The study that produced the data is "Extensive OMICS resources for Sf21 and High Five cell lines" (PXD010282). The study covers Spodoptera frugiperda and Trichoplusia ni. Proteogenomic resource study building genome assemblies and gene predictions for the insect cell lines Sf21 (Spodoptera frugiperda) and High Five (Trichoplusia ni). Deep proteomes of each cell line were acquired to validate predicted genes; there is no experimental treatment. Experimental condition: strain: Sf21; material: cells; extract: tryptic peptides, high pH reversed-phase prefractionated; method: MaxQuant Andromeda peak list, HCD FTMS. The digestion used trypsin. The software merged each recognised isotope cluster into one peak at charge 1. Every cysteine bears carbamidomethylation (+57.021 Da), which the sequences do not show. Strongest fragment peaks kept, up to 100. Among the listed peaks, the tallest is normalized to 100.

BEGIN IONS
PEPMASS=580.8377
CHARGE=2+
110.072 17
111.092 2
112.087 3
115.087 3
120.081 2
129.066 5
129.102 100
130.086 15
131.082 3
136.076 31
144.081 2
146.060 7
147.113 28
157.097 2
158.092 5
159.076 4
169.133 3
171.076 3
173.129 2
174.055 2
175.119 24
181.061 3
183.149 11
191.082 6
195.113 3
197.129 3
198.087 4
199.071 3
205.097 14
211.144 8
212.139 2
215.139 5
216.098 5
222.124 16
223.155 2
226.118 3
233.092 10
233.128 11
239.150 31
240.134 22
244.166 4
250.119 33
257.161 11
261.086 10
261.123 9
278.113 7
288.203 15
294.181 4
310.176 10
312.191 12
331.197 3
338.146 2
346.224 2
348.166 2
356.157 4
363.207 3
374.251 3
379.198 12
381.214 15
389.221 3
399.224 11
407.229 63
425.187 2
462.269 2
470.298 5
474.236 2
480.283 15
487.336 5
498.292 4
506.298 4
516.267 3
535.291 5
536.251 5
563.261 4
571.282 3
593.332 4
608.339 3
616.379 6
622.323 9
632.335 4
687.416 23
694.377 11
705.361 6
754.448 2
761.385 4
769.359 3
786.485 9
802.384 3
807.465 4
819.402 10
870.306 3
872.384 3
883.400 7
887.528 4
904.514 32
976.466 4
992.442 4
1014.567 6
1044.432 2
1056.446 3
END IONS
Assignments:
129.102 y(1)-H2O
407.229 y(3)
904.514 y(8)
136.076 immonium Y
239.150 b(2)-H2O
147.113 y(1)
240.134 b(2)-NH3
130.086 y(1)-NH3
312.191 int(PIT)
399.224 int(PITS)
257.161 b(2)
694.377 y(6)
310.176 y(2)
1014.567 b(9)
498.292 int(PITSV)
294.181 int(PIT-H2O)
593.332 y(5)
506.298 y(4)
807.465 y(7)
389.221 y(3)-H2O
754.448 b(7)
Sequence: KQPITSVPYK (prob. 0.99)
Modified residues: none
Error: +0.6 ppm
Matched intensity: 46%
Order taken from the database: K1-Q2